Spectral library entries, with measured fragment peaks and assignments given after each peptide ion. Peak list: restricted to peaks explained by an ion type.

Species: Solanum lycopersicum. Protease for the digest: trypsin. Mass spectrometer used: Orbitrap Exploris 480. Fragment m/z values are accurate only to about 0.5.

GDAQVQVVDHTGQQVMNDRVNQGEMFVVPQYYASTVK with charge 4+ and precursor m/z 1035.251
120.25 <8> [immonium F]  226.15 <11> [b3-H2O]  244.10 <6> [b3]  372.12 <4> [b4]  434.21 <6> [y4]  471.24 <10> [b5]  528.90 <30> [y9²⁺]  599.26 <5> [b6]
668.47 <9> [y6 or b13²⁺]  782.00 <8> [b15²⁺]  831.42 <19> [y7]  832.46 <11> [y7 iso1]  959.48 <7> [y8]  1049.41 <5> [b10]  1056.54 <100> [y9]  1057.50 <46> [y9 iso1]
1089.70 <9> [b20²⁺]  1146.62 <6> [b21²⁺]  1155.62 <20> [y10]  1156.62 <11> [y10 iso1]  1210.66 <5> [b22²⁺]  1239.25 <8> [b23²⁺]  1254.60 <6> [y11]  1288.63 <5> [y22²⁺]
1303.81 <50> [b24²⁺]  1360.27 <9> [b25-H2O²⁺]  1369.33 <44> [b25²⁺]  1442.94 <20> [b26²⁺]  1492.40 <9> [b27²⁺]  1541.84 <7> [b28²⁺]
Certainty: 99%

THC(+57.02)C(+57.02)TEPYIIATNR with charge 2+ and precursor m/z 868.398
175.25 <20> [y1]  239.10 <74> [b2]  399.03 <23> [b3]  461.18 <20> [y4]  559.05 <25> [b4]  574.22 <41> [y5]  818.06 <18> [y13²⁺]  850.54 <29> [y7]
947.52 <100> [y8]  948.48 <37> [y8 iso1]  1076.55 <32> [y9]  1177.60 <27> [y10]  1337.66 <60> [y11]  1338.62 <19> [y11 iso1]  1497.70 <74> [y12]  1498.71 <57> [y12 iso1]
Certainty: 99%

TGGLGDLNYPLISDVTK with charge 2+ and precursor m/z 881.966
136.04 <7> [immonium Y]  147.04 <6> [y1]  159.02 <13> [b2]  216.11 <38> [b3]  248.19 <10> [y2]  301.17 <13> [a4]  329.09 <8> [b4]  347.28 <11> [y3]
368.29 <8> [b5-H2O]  462.26 <14> [y4]  483.23 <28> [b6-H2O]  501.17 <16> [b6]  549.28 <36> [y5]  596.40 <8> [b7-H2O]  614.42 <12> [b7]  662.39 <31> [y6]
663.44 <11> [y6 iso1]  775.41 <7> [y7]  872.51 <100> [y8]  873.41 <36> [y8 iso1]  1035.57 <45> [y9]  1036.63 <7> [y9 iso1]  1149.54 <31> [y10]  1262.70 <16> [y11]
1263.60 <10> [y11 iso1]  1434.77 <13> [y13]  1435.71 <13> [y13 iso1]
Certainty: 99%

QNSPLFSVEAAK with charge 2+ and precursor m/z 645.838
129.08 <17> [y1-H2O]  147.09 <23> [y1]  201.11 <23> [y2-NH3]  215.08 <19> [a2]  218.10 <17> [y2]  225.07 <24> [b2-H2O]  226.14 <31> [b2-NH3]  243.00 <33> [b2]
289.17 <26> [y3]  302.17 <10> [a3]  312.10 <19> [b3-H2O]  313.15 <27> [b3-NH3]  330.13 <13> [b3]  410.23 <28> [b4-NH3]  418.23 <30> [y4]  427.15 <13> [b4]
481.38 <13> [y9²⁺]  517.33 <23> [y5]  523.32 <11> [b5-NH3]  604.36 <56> [y6]  605.29 <19> [y6 iso1]  636.90 <47> [precursor-H2O²⁺]  751.41 <100> [y7]  752.36 <29> [y7 iso1]
756.34 <10> [b7-H2O]  864.57 <33> [y8]  865.51 <10> [y8 iso1]  961.57 <64> [y9]  962.47 <23> [y9 iso1]  1048.53 <29> [y10]  1049.51 <10> [y10 iso1]
Certainty: 99%